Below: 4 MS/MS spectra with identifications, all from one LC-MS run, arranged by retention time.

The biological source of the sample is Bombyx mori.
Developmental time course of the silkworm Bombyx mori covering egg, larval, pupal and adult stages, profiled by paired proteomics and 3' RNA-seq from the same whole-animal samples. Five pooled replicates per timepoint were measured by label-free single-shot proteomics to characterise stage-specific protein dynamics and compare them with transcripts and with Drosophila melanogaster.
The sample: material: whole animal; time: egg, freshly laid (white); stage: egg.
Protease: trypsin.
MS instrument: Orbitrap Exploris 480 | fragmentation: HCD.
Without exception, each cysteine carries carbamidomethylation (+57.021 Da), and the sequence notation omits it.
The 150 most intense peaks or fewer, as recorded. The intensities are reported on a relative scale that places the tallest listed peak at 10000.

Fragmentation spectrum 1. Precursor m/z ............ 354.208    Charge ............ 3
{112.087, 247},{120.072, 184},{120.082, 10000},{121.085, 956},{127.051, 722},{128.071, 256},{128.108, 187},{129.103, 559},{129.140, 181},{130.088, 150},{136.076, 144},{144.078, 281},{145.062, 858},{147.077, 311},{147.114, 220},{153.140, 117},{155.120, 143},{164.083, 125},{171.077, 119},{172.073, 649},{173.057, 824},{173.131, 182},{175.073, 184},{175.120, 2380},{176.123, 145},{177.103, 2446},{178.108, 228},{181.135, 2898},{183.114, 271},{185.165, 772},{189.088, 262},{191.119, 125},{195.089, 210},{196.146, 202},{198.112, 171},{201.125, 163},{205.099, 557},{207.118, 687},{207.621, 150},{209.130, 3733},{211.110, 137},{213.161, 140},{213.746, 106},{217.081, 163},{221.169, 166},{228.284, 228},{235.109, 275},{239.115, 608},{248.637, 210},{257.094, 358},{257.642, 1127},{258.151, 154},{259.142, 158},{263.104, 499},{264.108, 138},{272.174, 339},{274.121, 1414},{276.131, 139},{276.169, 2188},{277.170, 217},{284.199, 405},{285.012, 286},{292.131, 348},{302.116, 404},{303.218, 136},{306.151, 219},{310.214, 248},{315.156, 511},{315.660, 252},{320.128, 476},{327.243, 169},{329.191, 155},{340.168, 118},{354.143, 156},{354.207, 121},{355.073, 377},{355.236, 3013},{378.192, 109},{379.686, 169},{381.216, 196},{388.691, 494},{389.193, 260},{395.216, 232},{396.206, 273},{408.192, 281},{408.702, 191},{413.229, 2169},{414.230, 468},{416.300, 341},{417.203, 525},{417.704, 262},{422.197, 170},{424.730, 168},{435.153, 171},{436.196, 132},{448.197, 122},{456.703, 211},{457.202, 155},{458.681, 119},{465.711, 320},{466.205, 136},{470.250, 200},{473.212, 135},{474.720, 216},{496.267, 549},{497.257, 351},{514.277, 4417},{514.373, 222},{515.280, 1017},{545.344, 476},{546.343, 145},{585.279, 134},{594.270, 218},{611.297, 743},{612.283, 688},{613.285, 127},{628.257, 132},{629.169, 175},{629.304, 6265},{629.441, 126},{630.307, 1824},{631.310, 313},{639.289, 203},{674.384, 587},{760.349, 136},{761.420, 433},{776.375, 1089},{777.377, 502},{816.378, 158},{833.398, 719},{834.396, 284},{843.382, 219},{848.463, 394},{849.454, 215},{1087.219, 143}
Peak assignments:
- imm. R-NH3, 112.087
- y1, 175.120
- y1 isotope, 176.123
- a2, 185.165
- b2, 213.161
- y2, 303.218
- precursor+++, 354.207
- y6++, 381.216
- y3, 416.300
- y7++, 424.730
- y4, 545.344
- y4 isotope, 546.343
- y5, 674.384
- y6, 761.420
Candidate peptides: {"VLSSEELKR": "fairly confident, 90%"}
Further peaks fit a co-eluting peptide: INGFDTHTR [z=3] - y2 276.169, y3 413.229, y4 514.277, y5 629.304, y6 776.375, y7 833.398

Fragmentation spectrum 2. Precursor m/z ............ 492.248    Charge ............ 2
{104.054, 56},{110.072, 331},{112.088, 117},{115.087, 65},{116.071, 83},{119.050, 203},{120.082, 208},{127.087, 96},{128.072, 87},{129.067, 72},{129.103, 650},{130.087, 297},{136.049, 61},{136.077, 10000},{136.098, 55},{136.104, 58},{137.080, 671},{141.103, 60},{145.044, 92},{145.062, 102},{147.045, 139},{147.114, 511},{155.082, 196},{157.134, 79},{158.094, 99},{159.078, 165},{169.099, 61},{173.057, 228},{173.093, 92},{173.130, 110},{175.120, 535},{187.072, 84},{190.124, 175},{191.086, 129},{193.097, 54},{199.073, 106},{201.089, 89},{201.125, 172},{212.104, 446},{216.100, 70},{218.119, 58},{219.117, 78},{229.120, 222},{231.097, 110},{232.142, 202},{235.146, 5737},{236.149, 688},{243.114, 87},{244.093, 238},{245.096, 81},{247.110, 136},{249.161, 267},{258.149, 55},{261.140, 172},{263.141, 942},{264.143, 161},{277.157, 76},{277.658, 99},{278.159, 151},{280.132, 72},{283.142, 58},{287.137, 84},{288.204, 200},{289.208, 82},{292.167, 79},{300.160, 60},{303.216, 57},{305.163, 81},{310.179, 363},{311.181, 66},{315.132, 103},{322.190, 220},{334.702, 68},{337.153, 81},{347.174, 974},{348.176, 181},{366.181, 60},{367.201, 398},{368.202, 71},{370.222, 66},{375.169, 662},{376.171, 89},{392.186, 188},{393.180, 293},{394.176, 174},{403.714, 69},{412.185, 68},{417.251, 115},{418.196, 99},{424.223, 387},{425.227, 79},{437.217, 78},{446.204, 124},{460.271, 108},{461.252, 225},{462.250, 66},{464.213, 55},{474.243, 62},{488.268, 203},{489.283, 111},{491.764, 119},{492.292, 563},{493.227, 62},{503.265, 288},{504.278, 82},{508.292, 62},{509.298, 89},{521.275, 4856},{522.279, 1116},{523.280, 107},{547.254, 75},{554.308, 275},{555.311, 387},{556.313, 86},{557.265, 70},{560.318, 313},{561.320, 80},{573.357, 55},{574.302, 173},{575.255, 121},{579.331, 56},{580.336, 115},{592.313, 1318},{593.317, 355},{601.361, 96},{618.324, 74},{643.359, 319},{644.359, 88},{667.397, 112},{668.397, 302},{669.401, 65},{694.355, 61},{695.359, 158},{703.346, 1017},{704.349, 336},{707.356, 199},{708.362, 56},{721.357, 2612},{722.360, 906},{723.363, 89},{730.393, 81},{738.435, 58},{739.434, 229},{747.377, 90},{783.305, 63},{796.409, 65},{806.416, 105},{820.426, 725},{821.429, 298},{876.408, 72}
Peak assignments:
- internal-PG-CO, 127.087
- y1-H2O, 129.103
- y1-NH3, 130.087
- imm. Y, 136.077
- imm. Y isotope, 137.080
- internal-AP-CO, 141.103
- y1, 147.114
- internal-PG, 155.082
- internal-AP, 169.099
- internal-EA-CO, 173.093
- internal-EA, 201.089
- internal-VE-CO, 201.125
- internal-PGG, 212.104
- internal-VE, 229.120
- a2, 235.146
- a2 isotope, 236.149
- y5++, 261.140
- b2, 263.141
- b2 isotope, 264.143
- internal-APGG, 283.142
- y2-H2O, 292.167
- internal-VEA, 300.160
- y2, 310.179
- y2 isotope, 311.181
- y3, 367.201
- y3 isotope, 368.202
- internal-PGGY, 375.169
- internal-PGGY isotope, 376.171
- b3, 392.186
- y4, 424.223
- y4 isotope, 425.227
- y5, 521.275
- y5 isotope, 522.279
- y5 2nd isotope, 523.280
- y6, 592.313
- y6 isotope, 593.317
- y7-H2O, 703.346
- y7-H2O isotope, 704.349
- y7, 721.357
- y7 isotope, 722.360
- y7 2nd isotope, 723.363
- y8, 820.426
- y8 isotope, 821.429
Candidate peptides: {"YVEAPGGYK": "confident, 99%"}

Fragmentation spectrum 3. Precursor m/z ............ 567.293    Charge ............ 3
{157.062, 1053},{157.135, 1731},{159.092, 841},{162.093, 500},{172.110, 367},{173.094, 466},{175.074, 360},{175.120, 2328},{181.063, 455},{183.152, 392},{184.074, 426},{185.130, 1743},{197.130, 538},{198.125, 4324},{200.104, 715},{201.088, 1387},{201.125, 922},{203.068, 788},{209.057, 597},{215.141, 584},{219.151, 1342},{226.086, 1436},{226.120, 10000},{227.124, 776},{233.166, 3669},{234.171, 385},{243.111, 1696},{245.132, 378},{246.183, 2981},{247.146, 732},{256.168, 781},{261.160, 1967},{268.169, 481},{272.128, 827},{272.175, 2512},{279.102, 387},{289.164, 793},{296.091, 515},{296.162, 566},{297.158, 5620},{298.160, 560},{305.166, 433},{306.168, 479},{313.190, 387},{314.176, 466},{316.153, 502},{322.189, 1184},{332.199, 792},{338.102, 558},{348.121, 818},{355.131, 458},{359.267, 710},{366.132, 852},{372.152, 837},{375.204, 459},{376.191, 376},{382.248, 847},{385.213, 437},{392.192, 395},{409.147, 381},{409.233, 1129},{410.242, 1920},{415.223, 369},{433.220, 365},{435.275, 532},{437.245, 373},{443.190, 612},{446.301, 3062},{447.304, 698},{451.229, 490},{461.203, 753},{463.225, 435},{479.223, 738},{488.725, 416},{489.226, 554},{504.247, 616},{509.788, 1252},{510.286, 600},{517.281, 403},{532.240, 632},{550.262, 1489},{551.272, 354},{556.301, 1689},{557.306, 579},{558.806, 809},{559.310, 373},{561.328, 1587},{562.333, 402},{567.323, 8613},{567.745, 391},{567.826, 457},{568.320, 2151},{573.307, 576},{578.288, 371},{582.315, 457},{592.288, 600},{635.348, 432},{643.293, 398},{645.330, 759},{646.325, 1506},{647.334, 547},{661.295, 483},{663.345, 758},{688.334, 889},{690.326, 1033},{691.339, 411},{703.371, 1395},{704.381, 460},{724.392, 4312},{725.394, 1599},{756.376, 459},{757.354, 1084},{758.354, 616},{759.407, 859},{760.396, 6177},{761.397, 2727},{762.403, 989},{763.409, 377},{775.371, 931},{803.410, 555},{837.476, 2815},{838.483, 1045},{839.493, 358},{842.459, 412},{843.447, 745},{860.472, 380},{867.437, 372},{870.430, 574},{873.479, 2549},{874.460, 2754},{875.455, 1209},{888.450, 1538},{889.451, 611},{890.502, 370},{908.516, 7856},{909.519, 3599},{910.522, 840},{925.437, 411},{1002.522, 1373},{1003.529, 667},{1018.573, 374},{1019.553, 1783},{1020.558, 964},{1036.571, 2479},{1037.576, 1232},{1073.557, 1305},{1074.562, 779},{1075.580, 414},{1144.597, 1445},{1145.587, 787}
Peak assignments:
- y1, 175.120
- b2-NH3, 226.086
- b2, 243.111
- y2, 272.175
- b3-NH3, 355.131
- b3, 372.152
- y3, 409.233
- y7++, 437.245
- b4, 443.190
- y4, 556.301
- y4 isotope, 557.306
- y5, 703.371
- y5 isotope, 704.381
- y6, 760.396
- y6 isotope, 761.397
- y6 2nd isotope, 762.403
- y6 3rd isotope, 763.409
- y7, 873.479
- y8, 1002.522
- y8 isotope, 1003.529
- y9, 1073.557
- y9 isotope, 1074.562
- y10, 1144.597
Candidate peptides: {"NQEAIAAEIGFFHPR": "confident, 99%"}

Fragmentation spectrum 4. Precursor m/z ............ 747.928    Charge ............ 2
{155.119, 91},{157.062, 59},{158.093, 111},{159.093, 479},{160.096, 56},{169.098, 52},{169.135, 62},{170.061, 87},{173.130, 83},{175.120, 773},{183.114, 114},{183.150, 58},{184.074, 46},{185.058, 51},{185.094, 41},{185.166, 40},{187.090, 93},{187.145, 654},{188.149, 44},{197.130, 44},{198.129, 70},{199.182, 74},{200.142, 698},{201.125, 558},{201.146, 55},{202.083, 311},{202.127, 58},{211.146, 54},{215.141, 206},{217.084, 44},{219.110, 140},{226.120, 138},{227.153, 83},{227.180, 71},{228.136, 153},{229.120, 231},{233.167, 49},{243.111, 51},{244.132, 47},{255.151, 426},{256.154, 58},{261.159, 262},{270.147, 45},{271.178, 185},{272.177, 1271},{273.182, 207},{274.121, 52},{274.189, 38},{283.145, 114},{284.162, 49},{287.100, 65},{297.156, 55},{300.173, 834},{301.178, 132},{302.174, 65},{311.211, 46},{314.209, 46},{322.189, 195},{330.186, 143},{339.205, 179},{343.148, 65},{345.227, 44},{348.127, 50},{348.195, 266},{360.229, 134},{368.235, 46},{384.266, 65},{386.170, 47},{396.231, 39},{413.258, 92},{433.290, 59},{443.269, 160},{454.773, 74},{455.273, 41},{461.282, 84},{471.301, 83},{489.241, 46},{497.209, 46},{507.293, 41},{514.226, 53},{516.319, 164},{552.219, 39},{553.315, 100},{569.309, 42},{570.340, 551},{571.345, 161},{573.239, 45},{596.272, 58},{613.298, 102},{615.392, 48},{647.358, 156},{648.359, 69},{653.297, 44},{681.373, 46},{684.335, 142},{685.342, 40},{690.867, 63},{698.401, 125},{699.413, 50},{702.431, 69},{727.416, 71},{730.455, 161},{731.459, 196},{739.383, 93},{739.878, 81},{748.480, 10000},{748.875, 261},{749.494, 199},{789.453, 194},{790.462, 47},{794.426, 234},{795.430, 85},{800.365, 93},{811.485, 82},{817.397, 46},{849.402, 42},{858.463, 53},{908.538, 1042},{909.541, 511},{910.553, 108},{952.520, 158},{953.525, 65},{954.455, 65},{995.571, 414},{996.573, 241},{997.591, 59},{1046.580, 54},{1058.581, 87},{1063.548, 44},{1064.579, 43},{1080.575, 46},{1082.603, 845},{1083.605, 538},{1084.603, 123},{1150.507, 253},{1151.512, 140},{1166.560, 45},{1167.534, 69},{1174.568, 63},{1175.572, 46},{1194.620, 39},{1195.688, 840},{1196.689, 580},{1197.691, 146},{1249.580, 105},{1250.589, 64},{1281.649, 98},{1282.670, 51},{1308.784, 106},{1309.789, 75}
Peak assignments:
- y1-NH3, 158.093
- imm. W, 159.093
- imm. W isotope, 160.096
- internal-LS-CO, 173.130
- y1, 175.120
- internal-LS-H2O, 183.114
- internal-PL-CO, 183.150
- internal-SP, 185.094
- internal-LS, 201.125
- internal-LS isotope, 202.127
- internal-PL, 211.146
- internal-QP, 226.120
- a2, 272.177
- a2 isotope, 273.182
- y2, 274.189
- internal-PQA, 297.156
- b2, 300.173
- b2 isotope, 301.178
- internal-LLS, 314.209
- internal-PLQ, 339.205
- y3, 345.227
- b3, 413.258
- y8++, 454.773
- y4-H2O, 455.273
- y5-NH3, 553.315
- b5-H2O, 569.309
- y5, 570.340
- y5 isotope, 571.345
- y6-NH3, 681.373
- y6, 698.401
- y7, 811.485
- y8, 908.538
- y8 isotope, 909.541
- y9, 995.571
- y9 isotope, 996.573
- y10, 1082.603
- y10 isotope, 1083.605
- y10 2nd isotope, 1084.603
- y11, 1195.688
- y11 isotope, 1196.689
- y11 2nd isotope, 1197.691
- y12, 1308.784
- y12 isotope, 1309.789
Candidate peptides: {"WLLSSPLQPQAVR": "confident, 99%"}